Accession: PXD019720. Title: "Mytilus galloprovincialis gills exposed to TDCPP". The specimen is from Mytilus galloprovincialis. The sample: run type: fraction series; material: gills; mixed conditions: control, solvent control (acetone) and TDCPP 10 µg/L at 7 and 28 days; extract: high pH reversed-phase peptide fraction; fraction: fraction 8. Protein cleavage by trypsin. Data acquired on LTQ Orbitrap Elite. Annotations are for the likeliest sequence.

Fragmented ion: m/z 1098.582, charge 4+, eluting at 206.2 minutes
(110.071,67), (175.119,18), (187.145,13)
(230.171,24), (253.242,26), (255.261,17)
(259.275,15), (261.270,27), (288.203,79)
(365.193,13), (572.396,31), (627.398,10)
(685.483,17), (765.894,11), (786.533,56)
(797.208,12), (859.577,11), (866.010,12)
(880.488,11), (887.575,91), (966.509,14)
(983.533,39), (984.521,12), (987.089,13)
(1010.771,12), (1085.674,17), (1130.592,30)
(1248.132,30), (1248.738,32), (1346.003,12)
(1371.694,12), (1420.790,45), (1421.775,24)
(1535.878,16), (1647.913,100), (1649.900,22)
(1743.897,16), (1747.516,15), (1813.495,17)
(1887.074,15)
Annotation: y1 (175.12), y2 (288.20), y9 (983.53), y10 (1130.59), b3 (572.40), b4 (685.48), b5 (786.53), b6 (887.58), b8 (1085.67), b9 (1248.74), b11 (1420.79), b13 (1647.91), y9-NH3 (966.51), y15-H2O (1743.90), a2 (187.15), a6 (859.58), int. LNH (365.19), immonium H (110.07), intact tag (230.17)
Candidate: TLK[+229.1629]LTTPTYGDLNHLVSATMSGVTTC[+57.0215]LRFPGQLNADLR
P(correct): 90%
Theoretical neutral mass: 4390.2980 Da | Matched intensity: 68% | Bond coverage: 12 of 37 | Observed mass: 4390.299 Da | Order taken from the database: T1-K3, P7-T8, G10-D11, L12-N13, H14-R28, P30-D36